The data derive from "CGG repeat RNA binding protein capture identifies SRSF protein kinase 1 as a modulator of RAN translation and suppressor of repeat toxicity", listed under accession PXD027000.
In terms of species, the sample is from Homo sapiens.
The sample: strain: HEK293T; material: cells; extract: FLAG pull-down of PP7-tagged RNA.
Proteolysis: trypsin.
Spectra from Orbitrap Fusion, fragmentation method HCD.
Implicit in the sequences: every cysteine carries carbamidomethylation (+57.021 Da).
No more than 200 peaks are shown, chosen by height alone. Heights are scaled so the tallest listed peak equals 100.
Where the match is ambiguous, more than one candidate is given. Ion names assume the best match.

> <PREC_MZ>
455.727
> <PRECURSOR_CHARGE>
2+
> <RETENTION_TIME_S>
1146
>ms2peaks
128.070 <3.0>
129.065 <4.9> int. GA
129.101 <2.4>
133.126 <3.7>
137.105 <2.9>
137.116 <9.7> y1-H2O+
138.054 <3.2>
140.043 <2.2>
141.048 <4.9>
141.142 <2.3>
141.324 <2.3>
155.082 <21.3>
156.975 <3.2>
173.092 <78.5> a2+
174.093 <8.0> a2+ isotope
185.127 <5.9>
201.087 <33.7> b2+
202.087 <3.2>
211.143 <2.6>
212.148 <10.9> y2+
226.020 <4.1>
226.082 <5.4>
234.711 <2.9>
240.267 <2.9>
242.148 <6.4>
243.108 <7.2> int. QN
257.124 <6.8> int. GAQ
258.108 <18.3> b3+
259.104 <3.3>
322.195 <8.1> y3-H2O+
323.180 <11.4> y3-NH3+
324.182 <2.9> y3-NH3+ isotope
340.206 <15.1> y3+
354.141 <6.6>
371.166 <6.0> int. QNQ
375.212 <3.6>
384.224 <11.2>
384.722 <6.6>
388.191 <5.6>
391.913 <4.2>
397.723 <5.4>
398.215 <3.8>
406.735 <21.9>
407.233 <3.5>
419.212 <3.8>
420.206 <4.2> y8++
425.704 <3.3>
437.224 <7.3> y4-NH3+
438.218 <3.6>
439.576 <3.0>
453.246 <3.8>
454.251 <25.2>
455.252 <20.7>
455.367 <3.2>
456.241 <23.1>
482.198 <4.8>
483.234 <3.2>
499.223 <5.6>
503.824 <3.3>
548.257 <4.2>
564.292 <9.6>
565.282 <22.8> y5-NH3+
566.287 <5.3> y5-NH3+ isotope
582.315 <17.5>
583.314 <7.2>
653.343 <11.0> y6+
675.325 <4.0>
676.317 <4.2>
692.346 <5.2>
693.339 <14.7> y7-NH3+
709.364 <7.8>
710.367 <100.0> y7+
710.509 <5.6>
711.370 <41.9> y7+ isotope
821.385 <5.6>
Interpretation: AEGAQNQGK[Label:13C(6)15N(2)]
Match confidence: almost certain, 99%
Chemical formula: C29[13C]6H59N11[15N]2O15
Theoretical neutral mass: 909.4396 Da
Bonds covered: 5 of 8
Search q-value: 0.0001
Source protein: Ribosome-binding protein 1 (RRBP1, Q9P2E9)
Taxon: Homo sapiens
Neutral mass: 909.439 Da